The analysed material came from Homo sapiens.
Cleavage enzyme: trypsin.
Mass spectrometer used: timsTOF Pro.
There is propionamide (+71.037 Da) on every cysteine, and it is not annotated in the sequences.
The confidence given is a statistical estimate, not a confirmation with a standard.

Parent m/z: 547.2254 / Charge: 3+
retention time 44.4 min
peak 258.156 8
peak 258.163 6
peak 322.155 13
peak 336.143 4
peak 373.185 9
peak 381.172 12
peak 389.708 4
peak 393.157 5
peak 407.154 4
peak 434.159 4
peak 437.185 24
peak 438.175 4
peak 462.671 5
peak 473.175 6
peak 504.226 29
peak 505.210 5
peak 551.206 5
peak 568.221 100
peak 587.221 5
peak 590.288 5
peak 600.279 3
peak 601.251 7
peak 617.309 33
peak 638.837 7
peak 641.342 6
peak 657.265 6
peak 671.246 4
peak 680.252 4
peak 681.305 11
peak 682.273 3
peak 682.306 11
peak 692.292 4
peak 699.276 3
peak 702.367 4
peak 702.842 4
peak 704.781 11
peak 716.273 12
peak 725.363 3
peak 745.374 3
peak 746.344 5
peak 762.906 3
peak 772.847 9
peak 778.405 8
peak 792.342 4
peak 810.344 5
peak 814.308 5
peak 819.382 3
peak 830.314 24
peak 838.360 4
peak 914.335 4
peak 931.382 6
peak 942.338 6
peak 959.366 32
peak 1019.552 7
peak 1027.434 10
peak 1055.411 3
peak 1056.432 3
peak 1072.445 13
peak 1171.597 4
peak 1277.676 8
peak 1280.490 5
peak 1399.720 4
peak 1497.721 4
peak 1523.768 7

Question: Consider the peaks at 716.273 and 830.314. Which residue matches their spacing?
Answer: The two peaks differ by 114.041; this matches asparagine (N), residue mass 114.043.

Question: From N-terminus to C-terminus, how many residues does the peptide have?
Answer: Residues: 13.

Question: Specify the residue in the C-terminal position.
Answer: R = arginine.

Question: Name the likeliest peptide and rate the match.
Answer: GWHGYDNELMDM(ox)R (very strong, 99%)

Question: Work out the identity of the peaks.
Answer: y2-64 at 258.156 | y2 at 322.155 | y3-64 at 373.185 | b3 at 381.172 | b7-17(2+) at 407.154 | y3 at 437.185 | int HGYD at 473.175 | y4-64 at 504.226 | y4 at 568.221 | b5 at 601.251 | y5-64 at 617.309 | y5 at 681.305 | b6 at 716.273 | y6-64 at 746.344 | y6-18 at 792.342 | y6 at 810.344 | b7 at 830.314 | b8-17 at 942.338 | b8 at 959.366 | b9-17 at 1055.411 | b9 at 1072.445

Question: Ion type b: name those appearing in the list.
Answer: b3, b5, b6, b7, b8 and b9.

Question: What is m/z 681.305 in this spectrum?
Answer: The peak at m/z 681.305 belongs to y5, i.e. the last 5 residues (LMDMR), charge 1+.

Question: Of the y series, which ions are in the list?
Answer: y2, y3, y4, y5 and y6.